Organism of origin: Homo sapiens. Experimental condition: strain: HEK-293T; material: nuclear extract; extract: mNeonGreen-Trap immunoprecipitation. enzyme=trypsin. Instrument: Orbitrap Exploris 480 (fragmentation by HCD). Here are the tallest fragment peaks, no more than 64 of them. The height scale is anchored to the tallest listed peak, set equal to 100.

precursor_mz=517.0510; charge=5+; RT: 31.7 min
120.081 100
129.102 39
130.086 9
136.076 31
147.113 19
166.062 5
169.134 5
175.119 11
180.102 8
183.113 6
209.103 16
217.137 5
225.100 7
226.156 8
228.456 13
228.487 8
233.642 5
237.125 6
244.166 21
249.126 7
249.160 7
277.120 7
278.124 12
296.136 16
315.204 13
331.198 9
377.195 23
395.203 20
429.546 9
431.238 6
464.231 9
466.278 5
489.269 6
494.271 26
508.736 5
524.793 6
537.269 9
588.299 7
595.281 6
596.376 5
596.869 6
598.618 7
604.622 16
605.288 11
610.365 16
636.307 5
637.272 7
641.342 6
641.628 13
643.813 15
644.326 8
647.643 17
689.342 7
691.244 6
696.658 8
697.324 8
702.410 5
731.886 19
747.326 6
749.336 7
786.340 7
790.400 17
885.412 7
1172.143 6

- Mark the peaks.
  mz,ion
147.113,y1 +K
244.166,y2 +P
315.204,y3 +A
588.299,y6 +SAD
689.342,y7 +T
790.400,y8 +T
464.231,y9++ +H
537.269,y16+++
604.622,y18+++ +SD
647.643,y19+++ +E
696.658,y20+++ +F
209.103,b2 +AH
296.136,b3 +S
395.203,b4 +V
494.271,b5 +V
641.342,b6 +F
129.102,y1-H2O
130.086,y1-NH3
226.156,y2-H2O
278.124,b3-H2O
377.195,b4-H2O
466.278,a5
225.100,int HS
249.126,int FE-CO
277.120,int FE
120.081,imm(F)

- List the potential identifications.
  AHSVVFESDGPRGSEVHTTSADAPK [almost certain, 99%]

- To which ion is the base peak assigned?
  At m/z 120.081: imm(F), corresponding to the immonium ion of phenylalanine.

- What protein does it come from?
  Zinc finger protein 516 (ZNF516, Q92618), residues 1119 to 1143.

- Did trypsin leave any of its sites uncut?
  1 skipped, after R12.

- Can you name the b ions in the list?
  b2, b3, b4, b5 and b6.